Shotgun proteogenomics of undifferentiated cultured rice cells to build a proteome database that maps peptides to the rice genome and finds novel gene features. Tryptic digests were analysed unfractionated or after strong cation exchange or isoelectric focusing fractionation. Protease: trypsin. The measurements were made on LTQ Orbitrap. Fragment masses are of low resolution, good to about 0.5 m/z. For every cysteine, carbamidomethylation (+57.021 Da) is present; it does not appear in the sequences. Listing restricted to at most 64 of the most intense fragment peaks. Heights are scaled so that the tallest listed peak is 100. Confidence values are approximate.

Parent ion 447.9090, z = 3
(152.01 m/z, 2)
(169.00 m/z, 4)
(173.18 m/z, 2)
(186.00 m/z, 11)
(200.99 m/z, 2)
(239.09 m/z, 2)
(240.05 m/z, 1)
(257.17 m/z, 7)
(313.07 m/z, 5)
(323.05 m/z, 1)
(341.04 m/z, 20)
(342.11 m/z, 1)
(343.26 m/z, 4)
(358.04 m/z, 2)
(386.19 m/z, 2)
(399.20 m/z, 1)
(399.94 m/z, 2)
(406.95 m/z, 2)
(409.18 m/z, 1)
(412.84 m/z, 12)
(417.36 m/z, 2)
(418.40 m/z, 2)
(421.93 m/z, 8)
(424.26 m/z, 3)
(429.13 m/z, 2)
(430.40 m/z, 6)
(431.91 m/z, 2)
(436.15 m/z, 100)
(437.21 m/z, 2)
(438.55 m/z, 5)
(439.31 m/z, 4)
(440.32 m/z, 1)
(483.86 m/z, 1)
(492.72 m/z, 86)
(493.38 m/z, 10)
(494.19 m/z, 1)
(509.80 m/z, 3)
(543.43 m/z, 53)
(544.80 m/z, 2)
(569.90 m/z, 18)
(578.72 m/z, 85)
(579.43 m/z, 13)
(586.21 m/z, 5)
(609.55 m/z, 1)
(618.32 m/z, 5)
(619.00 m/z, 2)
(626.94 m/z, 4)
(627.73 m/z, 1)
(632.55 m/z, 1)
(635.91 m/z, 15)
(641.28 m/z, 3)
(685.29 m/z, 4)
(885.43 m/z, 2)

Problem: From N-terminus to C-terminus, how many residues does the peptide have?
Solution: Number of residues: 13.

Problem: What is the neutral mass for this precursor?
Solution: First m/z − 1.00728, then × 3: 1340.705 Da.

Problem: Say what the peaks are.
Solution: 586.21 y(5) | 685.29 y(6) | 343.26 y(6)^2+ | 885.43 y(8) | 492.72 y(9)^2+ | 543.43 y(10)^2+ | 578.72 y(11)^2+ | 635.91 y(12)^2+ | 186.00 b(2) | 257.17 b(3) | 358.04 b(4) | 569.90 y(11)-H2O^2+ | 626.94 y(12)-H2O^2+ | 169.00 b(2)-NH3 | 341.04 b(4)-NH3

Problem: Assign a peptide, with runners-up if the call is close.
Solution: ANATVSIVHSNTK [near certain]

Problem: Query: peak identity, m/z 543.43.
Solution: What appears at m/z 543.43 is y(10)^2+, namely the last 10 residues (TVSIVHSNTK), charge 2+.

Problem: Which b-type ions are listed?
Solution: b2, b3 and b4.